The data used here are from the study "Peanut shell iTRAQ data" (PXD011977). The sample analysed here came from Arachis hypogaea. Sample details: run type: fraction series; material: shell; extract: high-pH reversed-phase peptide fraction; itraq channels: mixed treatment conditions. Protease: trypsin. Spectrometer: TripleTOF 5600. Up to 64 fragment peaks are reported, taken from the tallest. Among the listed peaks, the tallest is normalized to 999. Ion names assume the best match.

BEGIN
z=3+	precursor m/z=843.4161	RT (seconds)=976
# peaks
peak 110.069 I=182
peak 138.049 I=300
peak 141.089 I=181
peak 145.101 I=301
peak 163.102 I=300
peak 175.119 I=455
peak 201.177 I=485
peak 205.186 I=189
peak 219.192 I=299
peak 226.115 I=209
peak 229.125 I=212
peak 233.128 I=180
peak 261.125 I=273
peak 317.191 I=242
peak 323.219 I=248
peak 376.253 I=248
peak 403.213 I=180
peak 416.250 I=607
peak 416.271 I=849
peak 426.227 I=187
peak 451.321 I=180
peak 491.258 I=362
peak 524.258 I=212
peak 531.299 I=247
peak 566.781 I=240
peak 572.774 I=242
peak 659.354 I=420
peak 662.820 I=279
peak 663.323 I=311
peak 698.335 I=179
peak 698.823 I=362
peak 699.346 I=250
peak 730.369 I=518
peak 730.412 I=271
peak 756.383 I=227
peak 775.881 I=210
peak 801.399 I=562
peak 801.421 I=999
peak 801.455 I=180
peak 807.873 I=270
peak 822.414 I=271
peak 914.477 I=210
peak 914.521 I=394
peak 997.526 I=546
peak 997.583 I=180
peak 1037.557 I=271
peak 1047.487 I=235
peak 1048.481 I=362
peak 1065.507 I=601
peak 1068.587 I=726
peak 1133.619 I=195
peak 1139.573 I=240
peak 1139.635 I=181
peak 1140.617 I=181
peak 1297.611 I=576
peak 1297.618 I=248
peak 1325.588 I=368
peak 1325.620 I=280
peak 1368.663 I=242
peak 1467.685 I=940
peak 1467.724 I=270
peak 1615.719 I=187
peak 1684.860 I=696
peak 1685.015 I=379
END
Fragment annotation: 175.12 is y1, 229.13 is y2-NH3, 317.19 is y3, 376.25 is b1, 524.26 is b7-H2O²⁺, 531.30 is y5, 566.78 is y11²⁺, 572.77 is b8-H2O²⁺, 659.35 is y6, 663.32 is b9²⁺, 698.82 is b10²⁺, 775.88 is y15²⁺, 801.42 is y8, 807.87 is b12²⁺, 914.52 is y9, 1047.49 is b7-H2O, 1048.48 is b7-NH3, 1065.51 is b7, 1325.62 is b9, 1467.69 is b11
Candidate: [iTRAQ8plex]-ADRDESSPYAAM[Oxidation]LAAQDVAAR (0.99)
PTMs: an iTRAQ 8-plex tag on the N-terminus and oxidation on M12; Elemental formula: C98[13C]7H170N31[15N]O38S; Precursor mass error: -0.6 ppm; Explained intensity: 35%